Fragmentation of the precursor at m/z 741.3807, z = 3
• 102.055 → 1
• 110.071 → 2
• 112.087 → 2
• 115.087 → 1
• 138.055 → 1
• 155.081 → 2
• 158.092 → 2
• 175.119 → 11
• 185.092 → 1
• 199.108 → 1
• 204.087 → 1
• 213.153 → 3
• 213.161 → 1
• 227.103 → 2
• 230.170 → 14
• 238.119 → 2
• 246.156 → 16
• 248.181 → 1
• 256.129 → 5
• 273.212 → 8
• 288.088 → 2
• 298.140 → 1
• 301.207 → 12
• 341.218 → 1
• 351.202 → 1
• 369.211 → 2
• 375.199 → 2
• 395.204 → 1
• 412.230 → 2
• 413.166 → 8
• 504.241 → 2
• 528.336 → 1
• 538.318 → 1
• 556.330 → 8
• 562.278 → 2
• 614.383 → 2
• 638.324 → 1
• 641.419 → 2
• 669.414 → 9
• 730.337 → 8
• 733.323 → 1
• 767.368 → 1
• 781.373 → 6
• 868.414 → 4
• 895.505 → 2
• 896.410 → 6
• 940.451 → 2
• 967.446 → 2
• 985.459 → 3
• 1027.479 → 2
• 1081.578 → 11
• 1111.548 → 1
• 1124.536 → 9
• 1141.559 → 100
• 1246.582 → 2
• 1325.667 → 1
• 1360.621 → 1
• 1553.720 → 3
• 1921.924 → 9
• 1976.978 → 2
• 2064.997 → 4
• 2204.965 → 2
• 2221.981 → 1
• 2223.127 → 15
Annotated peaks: {"y1": 175.119, "y2": 246.156, "y3": 375.199, "y4": 504.241, "y6": 730.337, "y10": 1141.559, "y14": 1553.720, "y18": 1921.924, "b1": 301.207, "b4": 556.330, "b5": 669.414, "b7": 895.505, "b9": 1081.578, "b17": 1976.978, "y1-NH3": 158.092, "y8-NH3": 940.451, "y9-NH3": 1027.479, "y10-NH3": 1124.536, "y10-H2O++": 562.278, "b4-H2O": 538.318, "a1": 273.212, "a4": 528.336, "a5": 641.419, "int. PG": 155.081, "int. PS": 185.092, "int. PE-CO": 199.108, "int. PE": 227.103, "int. PGT-H2O": 238.119, "int. PGT": 256.129, "int. PEA": 298.140, "int. PGTL": 369.211, "int. PSAR": 412.230, "int. PEAD": 413.166, "int. PSARPE": 638.324, "immonium E": 102.055, "immonium R-NH3": 112.087, "cleaved tag": 230.170}
Best candidate: (tmt)-APGTLPEADPSARPEEEAR
Confidence: 0.99
Molecular formula: C91[13C]4H153N26[15N]O34 | Calculated monoisotopic mass: 2221.1178 Da | Error: +1.1 ppm | Matched intensity: 80% | Cleavages seen: 10 of 18 | Protein: NEDD4-binding protein 3 (N4BP3, O15049) | Protein positions: 349-367 | Taxon: Homo sapiens | Measured neutral mass: 2221.120 Da | Order not shown by the fragments: P2-T4, P6-E7, A8-D9, P10-R13, P14-E15

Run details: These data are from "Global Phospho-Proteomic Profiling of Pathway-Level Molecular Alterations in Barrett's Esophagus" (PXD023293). The sample comes from Homo sapiens. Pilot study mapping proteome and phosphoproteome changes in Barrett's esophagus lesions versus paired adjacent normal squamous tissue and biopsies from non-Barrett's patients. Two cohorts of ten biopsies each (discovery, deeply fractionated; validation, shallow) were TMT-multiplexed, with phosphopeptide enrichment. The sample: material: esophageal biopsy; multiplexed: Barrett's esophagus, paired adjacent normal and non-Barrett's control biopsies. Digestion enzyme: trypsin. The data come from Q Exactive HF-X. Fragment m/z values are singly charged equivalents where a charge could be assigned, and as recorded otherwise.